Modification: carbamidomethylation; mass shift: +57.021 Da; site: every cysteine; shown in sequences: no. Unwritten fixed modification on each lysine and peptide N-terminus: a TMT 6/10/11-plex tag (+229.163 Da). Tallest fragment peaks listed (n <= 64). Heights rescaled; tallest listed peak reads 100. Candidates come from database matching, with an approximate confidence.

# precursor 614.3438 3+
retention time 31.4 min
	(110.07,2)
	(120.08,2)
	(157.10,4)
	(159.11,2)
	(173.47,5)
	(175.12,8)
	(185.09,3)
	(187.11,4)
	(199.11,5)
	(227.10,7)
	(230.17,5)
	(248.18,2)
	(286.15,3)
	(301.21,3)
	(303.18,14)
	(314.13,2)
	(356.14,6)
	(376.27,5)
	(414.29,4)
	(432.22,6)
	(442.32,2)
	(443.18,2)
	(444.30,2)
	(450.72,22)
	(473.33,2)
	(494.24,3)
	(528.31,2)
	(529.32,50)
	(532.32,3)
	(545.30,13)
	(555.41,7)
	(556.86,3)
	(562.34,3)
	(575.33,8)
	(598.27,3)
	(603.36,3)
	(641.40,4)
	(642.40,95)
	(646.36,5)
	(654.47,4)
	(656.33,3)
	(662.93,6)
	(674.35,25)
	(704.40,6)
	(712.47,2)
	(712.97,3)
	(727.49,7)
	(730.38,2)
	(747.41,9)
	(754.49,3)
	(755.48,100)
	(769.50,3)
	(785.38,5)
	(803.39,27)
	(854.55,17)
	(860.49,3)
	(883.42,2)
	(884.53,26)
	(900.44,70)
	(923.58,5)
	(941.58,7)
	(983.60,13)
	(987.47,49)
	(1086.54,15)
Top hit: AIDLLVSPEELEQR
Reliability: 99%
Modifications: only the fixed ones
Chemical formula: C78[13C]4H138N19[15N]O27
Monoisotopic mass: 1840.0145 Da
Mass error: -2.7 ppm
Share of listed intensity explained: 81%
Cleavages seen: 13 of 13
Protein: dihydroxy-acid dehydratase (CTHT_0068400, G0SH22)
Protein positions: 552-565
Taxon: Chaetomium thermophilum
Precursor neutral mass: 1840.010 Da
Explained peaks: int. SP-CO at 157.10, int. VS-CO at 159.11, y1 at 175.12, int. SP at 185.09, int. VS at 187.11, int. PE-CO at 199.11, int. PE at 227.10, cleaved tag at 230.17, y2-NH3 at 286.15, b1 at 301.21, y2 at 303.18, int. SPE at 314.13, int. PEE at 356.14, b2 at 414.29, y3 at 432.22, int. SPEE at 443.18, y7^2 at 450.72, y8^2 at 494.24, b3 at 529.32, y4 at 545.30, int. PEELE at 598.27, b4 at 642.40, y5-H2O at 656.33, y5 at 674.35, a5 at 727.49, b5 at 755.48, y6-H2O at 785.38, y6 at 803.39, b6 at 854.55, y7-NH3 at 883.42, y7 at 900.44, b7-H2O at 923.58, b7 at 941.58, y8 at 987.47, y9 at 1086.54

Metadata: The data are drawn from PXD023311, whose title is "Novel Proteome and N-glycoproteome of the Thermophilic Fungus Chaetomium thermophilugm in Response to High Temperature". Source organism: Thermochaetoides thermophila. Sample details: strain: CGMCC 3.17990; material: mycelium; medium: CCM medium; time: 3 days growth; temperature: 30, 50 and 55 °C mixed in one TMT set; fraction: 8. The digestion used trypsin. The instrument in this experiment was Q Exactive Plus; ions were fragmented by HCD.